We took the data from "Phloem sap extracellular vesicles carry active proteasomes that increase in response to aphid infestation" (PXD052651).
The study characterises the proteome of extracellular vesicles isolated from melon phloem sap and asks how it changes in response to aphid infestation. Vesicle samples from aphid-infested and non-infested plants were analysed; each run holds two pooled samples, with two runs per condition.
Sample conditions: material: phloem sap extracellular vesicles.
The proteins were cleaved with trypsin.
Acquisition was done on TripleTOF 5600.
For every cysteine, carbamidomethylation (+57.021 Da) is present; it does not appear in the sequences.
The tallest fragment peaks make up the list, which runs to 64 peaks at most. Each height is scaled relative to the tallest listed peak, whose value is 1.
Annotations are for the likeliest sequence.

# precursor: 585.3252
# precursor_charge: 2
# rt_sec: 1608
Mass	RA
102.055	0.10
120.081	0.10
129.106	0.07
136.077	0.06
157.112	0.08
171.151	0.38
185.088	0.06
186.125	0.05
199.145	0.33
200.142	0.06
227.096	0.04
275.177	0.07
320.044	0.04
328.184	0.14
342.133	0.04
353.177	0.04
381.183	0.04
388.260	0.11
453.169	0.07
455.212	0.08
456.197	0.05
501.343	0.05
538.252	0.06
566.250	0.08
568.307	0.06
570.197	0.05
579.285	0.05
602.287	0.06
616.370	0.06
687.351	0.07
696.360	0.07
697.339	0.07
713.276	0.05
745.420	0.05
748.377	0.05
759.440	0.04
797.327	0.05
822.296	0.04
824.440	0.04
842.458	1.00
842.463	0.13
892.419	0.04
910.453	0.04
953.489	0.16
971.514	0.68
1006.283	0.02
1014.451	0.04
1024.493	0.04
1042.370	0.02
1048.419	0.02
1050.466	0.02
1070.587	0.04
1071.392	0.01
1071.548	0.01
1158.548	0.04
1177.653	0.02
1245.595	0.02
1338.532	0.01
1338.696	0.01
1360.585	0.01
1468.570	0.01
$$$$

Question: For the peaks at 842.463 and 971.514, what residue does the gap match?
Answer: The residue matching the gap of 129.051 is glutamate (E), residue mass 129.043.

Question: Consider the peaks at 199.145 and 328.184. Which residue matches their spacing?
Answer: Here the gap is 129.039, a match for glutamate (E) with its residue mass of 129.043.

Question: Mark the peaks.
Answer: E immonium at 102.06, a2 at 171.15, b2 at 199.15, y2 at 275.18, b3 at 328.18, internal PED at 342.13, y3 at 388.26, y4 at 501.34, y5 at 616.37, internal PEDIIQ at 696.36, y6 at 745.42, y7-H2O at 824.44, y7 at 842.46, y8-H2O at 953.49, y8 at 971.51, y9 at 1070.59

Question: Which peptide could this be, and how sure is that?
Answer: VVEPEDIIQK
P(correct): 99%

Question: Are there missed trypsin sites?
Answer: No.

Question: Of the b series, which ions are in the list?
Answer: b2 and b3.

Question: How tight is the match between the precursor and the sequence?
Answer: A theoretical m/z of 585.3243 puts the error at +1.6 ppm.

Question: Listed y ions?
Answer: y2, y3, y4, y5, y6, y7, y8 and y9.